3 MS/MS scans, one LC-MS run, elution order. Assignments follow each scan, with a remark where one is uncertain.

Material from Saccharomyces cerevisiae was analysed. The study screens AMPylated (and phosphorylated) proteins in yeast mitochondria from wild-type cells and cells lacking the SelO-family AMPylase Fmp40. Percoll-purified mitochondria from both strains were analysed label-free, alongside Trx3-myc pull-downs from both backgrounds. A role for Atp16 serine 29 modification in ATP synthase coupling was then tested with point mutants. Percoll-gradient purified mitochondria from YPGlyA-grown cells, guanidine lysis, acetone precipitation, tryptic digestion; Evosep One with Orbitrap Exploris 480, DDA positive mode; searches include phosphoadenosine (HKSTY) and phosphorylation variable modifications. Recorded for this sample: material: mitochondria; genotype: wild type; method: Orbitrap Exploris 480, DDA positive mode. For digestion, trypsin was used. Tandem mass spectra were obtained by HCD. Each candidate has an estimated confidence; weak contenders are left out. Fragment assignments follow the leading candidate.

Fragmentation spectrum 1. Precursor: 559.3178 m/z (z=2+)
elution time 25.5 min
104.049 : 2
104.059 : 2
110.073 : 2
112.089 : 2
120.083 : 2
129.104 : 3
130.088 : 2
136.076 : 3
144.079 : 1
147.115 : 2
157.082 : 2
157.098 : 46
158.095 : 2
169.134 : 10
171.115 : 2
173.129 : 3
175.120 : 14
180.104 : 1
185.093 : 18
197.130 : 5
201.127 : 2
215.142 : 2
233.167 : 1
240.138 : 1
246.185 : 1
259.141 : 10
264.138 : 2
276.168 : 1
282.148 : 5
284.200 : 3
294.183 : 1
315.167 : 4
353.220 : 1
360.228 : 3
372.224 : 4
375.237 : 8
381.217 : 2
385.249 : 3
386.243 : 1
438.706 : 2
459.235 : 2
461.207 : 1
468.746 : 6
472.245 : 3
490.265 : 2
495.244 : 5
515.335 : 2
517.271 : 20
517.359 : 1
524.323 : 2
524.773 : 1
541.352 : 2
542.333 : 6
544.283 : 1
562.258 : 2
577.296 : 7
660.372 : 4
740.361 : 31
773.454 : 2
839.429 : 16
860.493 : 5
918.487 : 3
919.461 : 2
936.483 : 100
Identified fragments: 175.120 (y1 +R); 375.237 (y3 +LS); 490.265 (y4 +D); 660.372 (y6 +GL); 381.217 (y7(2+) +T); 860.493 (y8 +V); 171.115 (b2 +LG); 158.095 (y1-NH3); 472.245 (y4-H2O); 240.138 (b3-H2O); 112.089 (immonium R-NH3)
Ranked matches:
* LGSVTGLDLSR [fairly high]
Calculated mass: 1116.6139 Da
Error: +6.4 ppm
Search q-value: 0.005
Protein match: Manganese transporter SMF1 (SMF1, P38925)

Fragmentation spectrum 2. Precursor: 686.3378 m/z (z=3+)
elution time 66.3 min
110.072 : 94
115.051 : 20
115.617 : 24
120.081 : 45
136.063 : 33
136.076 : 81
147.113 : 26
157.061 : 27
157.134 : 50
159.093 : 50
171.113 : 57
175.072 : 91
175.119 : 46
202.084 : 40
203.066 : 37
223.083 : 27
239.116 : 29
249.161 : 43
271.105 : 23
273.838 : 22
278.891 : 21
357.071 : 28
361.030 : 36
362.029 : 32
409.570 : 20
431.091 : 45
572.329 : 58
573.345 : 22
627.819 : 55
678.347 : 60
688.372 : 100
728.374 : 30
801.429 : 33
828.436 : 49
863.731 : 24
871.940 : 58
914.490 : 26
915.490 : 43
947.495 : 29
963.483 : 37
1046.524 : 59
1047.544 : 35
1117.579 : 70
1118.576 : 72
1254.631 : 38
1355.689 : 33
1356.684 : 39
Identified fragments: no ion series assigned
Ranked matches: unidentified

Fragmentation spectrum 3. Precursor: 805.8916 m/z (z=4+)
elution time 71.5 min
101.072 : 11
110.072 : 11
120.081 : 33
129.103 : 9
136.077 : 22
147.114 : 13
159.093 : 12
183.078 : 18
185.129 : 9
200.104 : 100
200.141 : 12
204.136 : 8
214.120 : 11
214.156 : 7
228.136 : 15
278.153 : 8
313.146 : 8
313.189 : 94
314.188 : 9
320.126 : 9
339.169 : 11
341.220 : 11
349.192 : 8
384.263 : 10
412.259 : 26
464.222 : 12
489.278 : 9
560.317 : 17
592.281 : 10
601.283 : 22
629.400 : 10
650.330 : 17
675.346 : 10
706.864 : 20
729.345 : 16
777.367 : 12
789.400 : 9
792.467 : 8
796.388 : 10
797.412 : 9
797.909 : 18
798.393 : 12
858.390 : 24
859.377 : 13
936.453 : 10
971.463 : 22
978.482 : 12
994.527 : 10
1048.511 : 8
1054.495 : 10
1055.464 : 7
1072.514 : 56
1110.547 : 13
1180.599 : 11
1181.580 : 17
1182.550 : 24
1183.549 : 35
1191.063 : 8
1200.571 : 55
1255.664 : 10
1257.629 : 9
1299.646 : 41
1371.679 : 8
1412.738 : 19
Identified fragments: no ion series assigned
Ranked matches: no confident match